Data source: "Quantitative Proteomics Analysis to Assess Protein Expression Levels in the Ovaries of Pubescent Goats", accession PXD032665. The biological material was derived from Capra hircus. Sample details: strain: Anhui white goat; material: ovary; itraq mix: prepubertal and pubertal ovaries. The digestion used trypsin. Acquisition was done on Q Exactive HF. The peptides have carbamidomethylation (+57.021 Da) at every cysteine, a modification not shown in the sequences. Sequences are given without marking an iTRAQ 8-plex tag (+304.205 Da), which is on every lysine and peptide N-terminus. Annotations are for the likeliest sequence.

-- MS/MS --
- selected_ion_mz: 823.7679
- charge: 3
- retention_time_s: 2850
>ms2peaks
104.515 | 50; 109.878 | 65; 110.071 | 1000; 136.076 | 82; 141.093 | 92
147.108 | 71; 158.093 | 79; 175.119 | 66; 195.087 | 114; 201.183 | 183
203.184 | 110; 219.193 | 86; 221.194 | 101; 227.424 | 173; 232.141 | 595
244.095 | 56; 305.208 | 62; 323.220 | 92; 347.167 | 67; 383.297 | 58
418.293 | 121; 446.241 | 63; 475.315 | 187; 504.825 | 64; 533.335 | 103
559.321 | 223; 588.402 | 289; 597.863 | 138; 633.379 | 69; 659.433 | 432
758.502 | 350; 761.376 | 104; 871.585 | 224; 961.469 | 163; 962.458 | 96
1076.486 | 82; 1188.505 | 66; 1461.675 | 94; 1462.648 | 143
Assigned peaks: 110.071 -> imm H, 232.141 -> y2, 659.433 -> b4, 758.502 -> b5, 588.402 -> b3, 871.585 -> b6, 559.321 -> y5, 475.315 -> b2, 961.469 -> y9, 597.863 -> b9²⁺, 418.293 -> b1, 195.087 -> int HG, 761.376 -> y7, 533.335 -> b8²⁺, 1076.486 -> y10, 158.093 -> y1-NH3, 633.379 -> b10²⁺, 347.167 -> y3, 175.119 -> y1, 504.825 -> b7²⁺, 446.241 -> y4, 244.095 -> int QD
Assignment: LGIAVIHGEAQDAESDLVDGR - 99%
Modified residues: only the fixed ones; Chemical formula: C98[13C]7H173N30[15N]O37; Intensity explained: 74%; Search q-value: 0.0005; Precursor neutral mass: 2468.282 Da